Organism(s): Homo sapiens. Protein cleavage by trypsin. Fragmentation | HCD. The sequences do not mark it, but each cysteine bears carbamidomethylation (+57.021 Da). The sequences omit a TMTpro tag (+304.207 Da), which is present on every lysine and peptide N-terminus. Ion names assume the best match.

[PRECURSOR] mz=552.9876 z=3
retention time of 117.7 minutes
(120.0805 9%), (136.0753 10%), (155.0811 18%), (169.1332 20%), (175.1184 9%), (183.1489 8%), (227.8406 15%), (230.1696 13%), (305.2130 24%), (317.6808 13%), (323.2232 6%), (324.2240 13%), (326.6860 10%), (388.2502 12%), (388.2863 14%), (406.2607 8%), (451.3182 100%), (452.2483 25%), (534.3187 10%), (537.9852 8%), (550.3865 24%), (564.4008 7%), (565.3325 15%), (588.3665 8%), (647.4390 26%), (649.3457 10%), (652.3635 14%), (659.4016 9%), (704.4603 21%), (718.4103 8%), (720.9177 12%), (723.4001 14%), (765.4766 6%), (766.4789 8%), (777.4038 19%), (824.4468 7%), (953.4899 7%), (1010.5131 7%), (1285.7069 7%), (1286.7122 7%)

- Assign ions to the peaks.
  155.0811: internal-GP | 305.2130: tag ion | 324.2240: y3^2+ | 451.3182: y1 | 452.2483: b1 | 550.3865: y2 | 565.3325: b2 | 588.3665: b3-CH4SO | 647.4390: y3 | 652.3635: b3 | 659.4016: b4-CH4SO | 704.4603: y4 | 723.4001: b4 | 824.4468: b5 | 953.4899: b6 | 1010.5131: b7

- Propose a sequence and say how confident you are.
  M[+15.9949]ISATEGPVK
Probability: 0.99

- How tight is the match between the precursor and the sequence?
  The error is -0.2 ppm relative to the theoretical m/z of 552.9877.

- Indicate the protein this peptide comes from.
  MTOR-associated protein MEAK7 (MEAK7, Q6P9B6), residues 113 to 122.

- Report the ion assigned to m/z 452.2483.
  That peak, m/z 452.2483, is b1: the first residue (M), charge 1+.